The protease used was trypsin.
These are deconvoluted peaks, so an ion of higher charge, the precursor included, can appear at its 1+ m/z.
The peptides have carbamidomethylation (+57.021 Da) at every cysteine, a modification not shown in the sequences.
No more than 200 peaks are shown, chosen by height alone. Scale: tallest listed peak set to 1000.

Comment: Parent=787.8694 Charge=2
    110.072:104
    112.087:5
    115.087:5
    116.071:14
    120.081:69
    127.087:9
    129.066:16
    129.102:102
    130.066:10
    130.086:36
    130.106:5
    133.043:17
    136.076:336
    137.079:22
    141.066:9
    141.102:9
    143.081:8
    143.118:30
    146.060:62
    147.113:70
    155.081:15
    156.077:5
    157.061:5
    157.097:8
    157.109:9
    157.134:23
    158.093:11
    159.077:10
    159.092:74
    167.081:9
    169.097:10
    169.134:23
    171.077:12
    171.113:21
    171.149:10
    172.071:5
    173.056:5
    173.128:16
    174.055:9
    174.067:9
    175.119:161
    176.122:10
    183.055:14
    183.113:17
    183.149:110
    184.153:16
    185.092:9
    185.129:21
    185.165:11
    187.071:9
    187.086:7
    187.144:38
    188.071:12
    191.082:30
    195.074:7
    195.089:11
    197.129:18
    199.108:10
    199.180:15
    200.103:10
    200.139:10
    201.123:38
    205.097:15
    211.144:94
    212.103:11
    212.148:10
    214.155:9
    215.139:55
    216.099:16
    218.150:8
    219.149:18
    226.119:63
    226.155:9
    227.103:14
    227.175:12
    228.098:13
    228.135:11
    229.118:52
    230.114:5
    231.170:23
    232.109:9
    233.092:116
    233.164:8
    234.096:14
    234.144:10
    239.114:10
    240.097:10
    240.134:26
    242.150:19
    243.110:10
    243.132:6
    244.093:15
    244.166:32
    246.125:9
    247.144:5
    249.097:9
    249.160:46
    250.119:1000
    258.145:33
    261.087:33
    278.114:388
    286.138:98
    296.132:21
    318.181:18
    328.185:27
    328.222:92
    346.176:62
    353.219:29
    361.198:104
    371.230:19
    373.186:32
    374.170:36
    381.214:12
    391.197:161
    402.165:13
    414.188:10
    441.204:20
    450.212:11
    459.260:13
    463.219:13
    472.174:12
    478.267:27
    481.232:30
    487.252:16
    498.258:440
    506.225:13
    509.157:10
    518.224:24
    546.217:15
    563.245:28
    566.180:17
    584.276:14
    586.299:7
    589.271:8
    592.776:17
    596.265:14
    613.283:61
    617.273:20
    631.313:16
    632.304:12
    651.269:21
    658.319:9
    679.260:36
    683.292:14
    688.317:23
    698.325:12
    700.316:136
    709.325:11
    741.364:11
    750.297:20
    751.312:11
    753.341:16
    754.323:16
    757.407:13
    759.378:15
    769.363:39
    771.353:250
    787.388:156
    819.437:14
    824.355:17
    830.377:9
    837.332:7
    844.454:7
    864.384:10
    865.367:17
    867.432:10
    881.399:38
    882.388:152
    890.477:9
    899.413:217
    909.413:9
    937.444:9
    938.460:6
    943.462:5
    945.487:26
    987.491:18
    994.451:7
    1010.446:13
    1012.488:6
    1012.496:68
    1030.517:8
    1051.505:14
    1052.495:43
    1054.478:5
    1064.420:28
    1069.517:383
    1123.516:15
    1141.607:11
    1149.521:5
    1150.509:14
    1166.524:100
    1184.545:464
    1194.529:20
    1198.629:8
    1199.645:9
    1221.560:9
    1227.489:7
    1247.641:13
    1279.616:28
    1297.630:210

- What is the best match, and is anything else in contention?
  NYIDGLQASDHWR
Estimated confidence: 99%

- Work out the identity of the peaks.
  a2 250.12; y10 1184.55; y3 498.26; b2 278.11; y9 1069.52; imm(Y) 136.08; y6 771.35; y7 899.41; y11 1297.63; b3 391.20; y1 175.12; y7-NH3 882.39; y5 700.32; imm(H) 110.07; y2 361.20; y10-H2O 1166.52; IDG internal 286.14; imm(W) 159.09; y8 1012.50; y4 613.28; ID internal 229.12; y9-NH3 1052.50; ID-CO internal 201.12; y7-H2O 881.40; b3-NH3 374.17; b2-NH3 261.09; b3-H2O 373.19; y3-NH3 481.23; GL-CO internal 143.12; b5 563.25; y11-H2O 1279.62; imm(Y)+i 137.08; GL internal 171.11; y7-H2O(2+) 441.20; LQ internal 242.15; y10(2+) 592.78; y6-NH3 754.32; y6-H2O 753.34; b5-NH3 546.22; y5-NH3 683.29; y9-H2O 1051.51; QASD internal 402.17; b4 506.23; y1-NH3 158.09; y7(2+) 450.21; AS internal 159.08; QA internal 200.10; y1+i 176.12; LQ-CO internal 214.16; AS-H2O internal 141.07; y1-H2O 157.11; b6-H2O 658.32; imm(R-NH3) 112.09; DG internal 173.06

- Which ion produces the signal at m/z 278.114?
  That peak, m/z 278.114, is b2: the first 2 residues (NY), charge 1+.

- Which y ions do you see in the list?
  y1, y2, y3, y4, y5, y6, y7, y8, y9, y10 and y11.

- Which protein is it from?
  Guanine nucleotide-binding protein-like 1 (SFRICE_004050, A0A2H1VFX0, Spodoptera frugiperda), residues 130 to 142 (shared; other genes: 1).